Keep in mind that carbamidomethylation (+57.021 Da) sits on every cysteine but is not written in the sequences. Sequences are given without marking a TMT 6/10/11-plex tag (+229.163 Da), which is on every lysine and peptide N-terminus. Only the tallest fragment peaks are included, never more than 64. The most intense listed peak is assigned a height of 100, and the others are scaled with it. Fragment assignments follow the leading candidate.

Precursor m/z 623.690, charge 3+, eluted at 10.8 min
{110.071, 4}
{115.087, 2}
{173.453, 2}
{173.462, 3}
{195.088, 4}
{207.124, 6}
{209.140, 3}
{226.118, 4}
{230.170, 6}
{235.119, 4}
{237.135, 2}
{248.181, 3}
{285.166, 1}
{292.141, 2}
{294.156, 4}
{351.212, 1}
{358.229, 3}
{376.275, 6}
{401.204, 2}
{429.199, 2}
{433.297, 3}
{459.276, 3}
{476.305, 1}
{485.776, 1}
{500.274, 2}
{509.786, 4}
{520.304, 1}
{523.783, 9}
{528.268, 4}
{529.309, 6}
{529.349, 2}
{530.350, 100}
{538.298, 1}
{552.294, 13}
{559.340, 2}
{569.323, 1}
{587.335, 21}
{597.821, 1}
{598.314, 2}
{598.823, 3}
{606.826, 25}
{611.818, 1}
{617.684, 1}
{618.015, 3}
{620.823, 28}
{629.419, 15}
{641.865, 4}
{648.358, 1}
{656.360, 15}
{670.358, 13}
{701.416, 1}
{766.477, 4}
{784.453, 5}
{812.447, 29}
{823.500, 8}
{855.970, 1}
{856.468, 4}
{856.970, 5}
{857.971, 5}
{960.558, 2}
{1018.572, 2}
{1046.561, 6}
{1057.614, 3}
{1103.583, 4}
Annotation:
110.071 → imm(H)
195.088 → HG internal
207.124 → PH-CO internal
209.140 → HV-CO internal
226.118 → QP internal
230.170 → cleaved tag
235.119 → PH internal
237.135 → HV internal
292.141 → PHG internal
294.156 → GHV internal
358.229 → b1
376.275 → y1
429.199 → PHGH internal
433.297 → y2
459.276 → b2
523.783 → b7++
528.268 → PHGHV internal
529.309 → y8++
530.350 → y3
552.294 → b8++
559.340 → a3
569.323 → b3-H2O
587.335 → b3
611.818 → b9-H2O++
617.684 → parent-H2O+++
618.015 → parent-NH3+++
620.823 → b9++
629.419 → y4
641.865 → y10++
670.358 → b10++
766.477 → y5
784.453 → a5
812.447 → b5
823.500 → y6
960.558 → y7
1046.561 → b7
1057.614 → y8
1103.583 → b8
Matches:
- QTQPQPHGHVPGK, 0.99
Modifications: only the fixed ones; Chemical formula: C77[13C]8H135N23[15N]2O22; Theoretical neutral mass: 1868.0423 Da; Backbone bonds with an ion: 11 of 12; Source protein: IQ domain-containing protein N (IQCN, Q9H0B3); Residues: 803-815; Order not fixed by the main ion series: P4-Q5

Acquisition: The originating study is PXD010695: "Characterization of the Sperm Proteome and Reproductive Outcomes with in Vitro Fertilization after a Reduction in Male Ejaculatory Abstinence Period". The origin of the sample is Homo sapiens. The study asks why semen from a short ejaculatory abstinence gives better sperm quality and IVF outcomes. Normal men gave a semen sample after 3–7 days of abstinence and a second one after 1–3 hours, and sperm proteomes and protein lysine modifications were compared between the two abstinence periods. Protease for the digest: trypsin. Fragmentation was carried out by HCD, with Orbitrap Fusion as the instrument.